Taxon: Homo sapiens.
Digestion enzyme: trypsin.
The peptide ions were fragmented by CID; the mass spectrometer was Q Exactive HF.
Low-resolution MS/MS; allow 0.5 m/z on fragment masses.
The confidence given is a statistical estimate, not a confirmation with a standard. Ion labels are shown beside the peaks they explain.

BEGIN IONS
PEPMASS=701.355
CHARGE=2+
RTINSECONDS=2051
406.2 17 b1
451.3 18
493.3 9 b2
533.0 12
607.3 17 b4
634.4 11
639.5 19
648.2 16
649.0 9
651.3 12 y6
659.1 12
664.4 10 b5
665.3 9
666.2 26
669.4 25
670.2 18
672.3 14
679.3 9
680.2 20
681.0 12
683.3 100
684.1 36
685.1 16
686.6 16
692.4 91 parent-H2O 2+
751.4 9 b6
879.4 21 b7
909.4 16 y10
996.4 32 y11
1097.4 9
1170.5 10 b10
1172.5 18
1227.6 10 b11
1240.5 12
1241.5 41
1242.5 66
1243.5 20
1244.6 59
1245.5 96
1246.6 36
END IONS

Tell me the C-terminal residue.
R, arginine.

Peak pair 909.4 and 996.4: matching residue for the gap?
The gap comes to 87.0. The residue that fits is serine (S), residue mass 87.0.

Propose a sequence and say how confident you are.
[TMTpro]-TSGGGSQGFSGR
Match confidence: 99%

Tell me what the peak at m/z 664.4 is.
The peak at m/z 664.4 is b5: the first 5 residues (TSGGG), charge 1+.